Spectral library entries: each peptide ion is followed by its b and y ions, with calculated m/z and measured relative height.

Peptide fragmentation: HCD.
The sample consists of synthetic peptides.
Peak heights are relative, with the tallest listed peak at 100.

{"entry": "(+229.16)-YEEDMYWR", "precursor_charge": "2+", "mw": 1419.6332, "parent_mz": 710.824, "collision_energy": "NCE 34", "x": [175.119, 361.198, 393.234, 522.276, 524.262, 651.319, 655.302, 766.346, 770.329, 897.386, 899.372, 1028.414, 1060.449, 1246.529], "i": [56, 8, 17, 17, 6, 12, 92, 100, 14, 47, 12, 13, 40, 10], "annotation": ["y1", "y2", "b1", "b2", "y3", "b3", "y4", "b4", "y5", "b5", "y6", "y7", "b6", "b7"]}

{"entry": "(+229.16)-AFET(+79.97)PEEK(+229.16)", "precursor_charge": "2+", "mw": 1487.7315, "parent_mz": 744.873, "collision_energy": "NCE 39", "x": [301.207, 366.210, 376.276, 448.276, 505.318, 577.318, 634.361, 731.414], "i": [66, 2, 47, 36, 29, 43, 15, 100], "annotation": ["b1", "y4++", "y1", "b2", "y2", "b3", "y3", "y4"]}

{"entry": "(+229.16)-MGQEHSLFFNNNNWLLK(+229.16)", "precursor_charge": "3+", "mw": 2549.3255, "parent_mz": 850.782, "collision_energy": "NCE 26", "x": [376.276, 450.216, 489.360, 506.758, 580.292, 602.444, 653.826, 675.333, 710.848, 767.869, 788.523, 824.891, 881.912, 902.566, 974.952, 1012.508, 1031.494, 1088.036], "i": [88, 75, 100, 50, 88, 88, 38, 12, 50, 50, 50, 38, 100, 38, 75, 25, 38, 25], "annotation": ["y1", "b6++", "y2", "b7++", "b8++", "y3", "b9++", "b4", "b10++", "b11++", "y4", "b12++", "b13++", "y5", "b14++", "b7", "b15++", "b16++"]}

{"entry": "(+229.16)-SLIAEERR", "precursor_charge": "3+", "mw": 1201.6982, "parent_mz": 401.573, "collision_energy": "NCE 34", "x": [166.114, 175.119, 230.635, 295.156, 317.202, 330.675, 331.220, 387.217, 430.286, 443.759, 460.263, 514.801, 543.370, 589.305, 614.407, 660.342, 743.450, 773.426, 872.493], "i": [45, 43, 100, 4, 22, 7, 7, 7, 83, 8, 5, 12, 34, 4, 19, 8, 22, 1, 6], "annotation": ["y2++", "y1", "y3++", "y4++", "b1", "y5++", "y2", "y6++", "b2", "y7++", "y3", "b7++", "b3", "y4", "b4", "y5", "b5", "y6", "b6"]}

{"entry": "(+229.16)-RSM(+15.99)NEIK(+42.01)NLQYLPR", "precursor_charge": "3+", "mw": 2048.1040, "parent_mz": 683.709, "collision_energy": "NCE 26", "x": [175.119, 272.172, 385.256, 432.216, 488.758, 548.319, 573.811, 630.832, 676.378, 687.374, 751.403, 789.462, 832.935, 889.477, 903.505, 1073.610, 1186.694], "i": [18, 75, 33, 72, 41, 61, 58, 93, 100, 58, 82, 32, 48, 68, 71, 53, 23], "annotation": ["y1", "y2", "y3", "b5++", "b6++", "y4", "b7++", "b8++", "y5", "b9++", "b10++", "y6", "b11++", "b12++", "y7", "y8", "y9"]}

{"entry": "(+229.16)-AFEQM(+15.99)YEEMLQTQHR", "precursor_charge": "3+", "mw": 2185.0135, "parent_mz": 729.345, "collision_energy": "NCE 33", "x": [175.119, 271.146, 301.207, 312.178, 335.175, 391.717, 440.236, 448.276, 457.237, 521.759, 541.284, 577.318, 586.280, 667.812, 669.343, 705.377, 782.427, 852.412, 913.467, 1015.476, 1042.510, 1144.518, 1171.552, 1273.561, 1334.616, 1404.601], "i": [34, 2, 11, 23, 5, 11, 23, 33, 9, 5, 62, 53, 5, 4, 81, 100, 69, 72, 41, 15, 45, 6, 22, 13, 13, 5], "annotation": ["y1", "y4++", "b1", "y2", "y5++", "y6++", "y3", "b2", "y7++", "y8++", "y4", "b3", "y9++", "y10++", "y5", "b4", "y6", "b5", "y7", "b6", "y8", "b7", "y9", "b8", "y10", "b9"]}

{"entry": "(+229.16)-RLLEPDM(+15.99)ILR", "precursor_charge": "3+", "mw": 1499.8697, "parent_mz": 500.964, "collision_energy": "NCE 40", "x": [175.119, 193.639, 250.181, 288.203, 306.723, 371.245, 380.705, 386.271, 401.287, 419.771, 477.285, 499.355, 550.802, 612.439, 663.349, 741.482, 760.402, 953.562], "i": [52, 19, 7, 10, 9, 42, 2, 5, 9, 8, 100, 2, 8, 4, 2, 9, 3, 11], "annotation": ["y1", "b1++", "b2++", "y2", "b3++", "b4++", "y6++", "b1", "y3", "b5++", "b6++", "b2", "b7++", "b3", "y5", "b4", "y6", "b6"]}

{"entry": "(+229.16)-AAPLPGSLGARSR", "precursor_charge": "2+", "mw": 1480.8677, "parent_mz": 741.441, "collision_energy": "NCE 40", "x": [175.119, 262.151, 301.207, 372.244, 450.754, 469.297, 546.311, 555.823, 582.381, 591.341, 610.869, 654.385, 736.456, 823.488, 900.501, 993.593, 1064.630, 1110.638, 1181.675], "i": [30, 7, 100, 87, 10, 16, 3, 5, 35, 5, 7, 5, 4, 10, 20, 3, 3, 22, 7], "annotation": ["y1", "y2", "b1", "b2", "y9++", "b3", "y5", "y11++", "b4", "y12++", "b11++", "b12++", "b6", "b7", "y9", "b9", "b10", "y11", "y12"]}

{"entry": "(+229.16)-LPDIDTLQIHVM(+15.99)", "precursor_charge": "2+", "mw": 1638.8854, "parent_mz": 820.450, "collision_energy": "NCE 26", "x": [166.053, 265.122, 343.254, 402.181, 515.265, 555.334, 643.323, 649.326, 668.418, 688.393, 737.927, 756.407, 783.445, 857.455, 884.493, 972.482, 997.577, 1085.566, 1125.635, 1238.719, 1297.646, 1375.778], "i": [2, 9, 48, 41, 9, 17, 4, 3, 3, 100, 95, 2, 14, 10, 3, 1, 5, 7, 12, 21, 14, 3], "annotation": ["y1", "y2", "b1", "y3", "y4", "b3", "y5", "y11++", "b4", "b10++", "b11++", "y6", "b5", "y7", "b6", "y8", "b7", "y9", "b8", "b9", "y11", "b10"]}